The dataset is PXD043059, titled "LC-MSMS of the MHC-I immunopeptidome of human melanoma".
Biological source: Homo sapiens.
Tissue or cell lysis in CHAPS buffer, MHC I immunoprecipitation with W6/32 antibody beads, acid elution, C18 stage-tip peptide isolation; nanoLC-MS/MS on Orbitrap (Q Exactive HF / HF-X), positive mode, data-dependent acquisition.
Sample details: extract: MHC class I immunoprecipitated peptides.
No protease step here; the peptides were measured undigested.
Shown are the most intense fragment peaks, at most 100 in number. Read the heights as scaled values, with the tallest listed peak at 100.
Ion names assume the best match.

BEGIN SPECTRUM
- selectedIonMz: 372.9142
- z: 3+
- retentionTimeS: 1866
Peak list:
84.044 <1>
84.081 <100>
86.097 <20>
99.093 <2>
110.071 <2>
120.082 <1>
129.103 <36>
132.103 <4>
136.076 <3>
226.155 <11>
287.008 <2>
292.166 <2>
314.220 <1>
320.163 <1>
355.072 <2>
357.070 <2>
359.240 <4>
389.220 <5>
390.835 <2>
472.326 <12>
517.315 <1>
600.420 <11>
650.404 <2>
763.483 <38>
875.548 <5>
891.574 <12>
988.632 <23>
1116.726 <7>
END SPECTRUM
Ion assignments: 84.08 = imm. K-17, 763.48 = y6, 988.63 = y8, 86.10 = imm. L/I, 472.33 = y4, 891.57 = y7, 226.16 = b2, 600.42 = y5, 1116.73 = parent, 389.22 = int PKY, 359.24 = y3, 132.10 = y1, 136.08 = imm. Y, 292.17 = int KY, 517.32 = b4
Top candidate: KPKYKLRAL - 0.99
PTMs: none; Formula: C53H93N15O11; Calculated monoisotopic mass: 1115.7179 Da; Error: +2.6 ppm; Bond coverage: 7 of 8; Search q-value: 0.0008; Observed mass: 1115.721 Da